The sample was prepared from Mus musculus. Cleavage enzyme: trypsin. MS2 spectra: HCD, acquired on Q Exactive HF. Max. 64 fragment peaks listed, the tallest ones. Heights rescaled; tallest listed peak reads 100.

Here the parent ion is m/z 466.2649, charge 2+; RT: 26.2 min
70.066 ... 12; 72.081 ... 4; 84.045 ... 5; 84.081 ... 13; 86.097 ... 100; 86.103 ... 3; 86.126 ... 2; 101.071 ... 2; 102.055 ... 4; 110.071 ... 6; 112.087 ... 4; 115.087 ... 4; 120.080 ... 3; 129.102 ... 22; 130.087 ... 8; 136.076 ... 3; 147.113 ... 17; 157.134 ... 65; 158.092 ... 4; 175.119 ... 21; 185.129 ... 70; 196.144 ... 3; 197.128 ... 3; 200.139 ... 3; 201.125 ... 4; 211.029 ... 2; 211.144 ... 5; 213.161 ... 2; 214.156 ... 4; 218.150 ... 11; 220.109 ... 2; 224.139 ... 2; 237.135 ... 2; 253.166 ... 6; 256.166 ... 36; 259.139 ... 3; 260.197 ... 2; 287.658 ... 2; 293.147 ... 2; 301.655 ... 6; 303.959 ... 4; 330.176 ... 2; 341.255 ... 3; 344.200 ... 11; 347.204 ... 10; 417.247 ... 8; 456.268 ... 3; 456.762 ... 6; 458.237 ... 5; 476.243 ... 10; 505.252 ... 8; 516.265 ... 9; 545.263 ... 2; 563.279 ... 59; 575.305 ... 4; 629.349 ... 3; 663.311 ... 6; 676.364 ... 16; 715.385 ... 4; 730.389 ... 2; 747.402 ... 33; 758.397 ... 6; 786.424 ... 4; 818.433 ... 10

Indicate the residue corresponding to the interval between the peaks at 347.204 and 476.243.
Peak-to-peak difference 129.039; matches glutamate (E), residue mass 129.043.

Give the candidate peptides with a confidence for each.
LAAISEATR (prob. 99%)

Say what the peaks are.
* 84.045 = imm E-H2O
* 86.097 = imm L/I
* 102.055 = imm E
* 112.087 = imm R-NH3
* 157.134 = a2+
* 158.092 = y1-NH3+
* 175.119 = y1+
* 185.129 = b2+
* 201.125 = internal IS
* 256.166 = b3+
* 259.139 = y2-NH3+
* 330.176 = y3-NH3+
* 347.204 = y3+
* 458.237 = y4-H2O+
* 476.243 = y4+
* 545.263 = y5-H2O+
* 563.279 = y5+
* 676.364 = y6+
* 747.402 = y7+
* 818.433 = y8+

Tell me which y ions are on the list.
y1, y3, y4, y5, y6, y7 and y8.

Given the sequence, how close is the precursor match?
Calc. m/z 466.2640, error +1.9 ppm.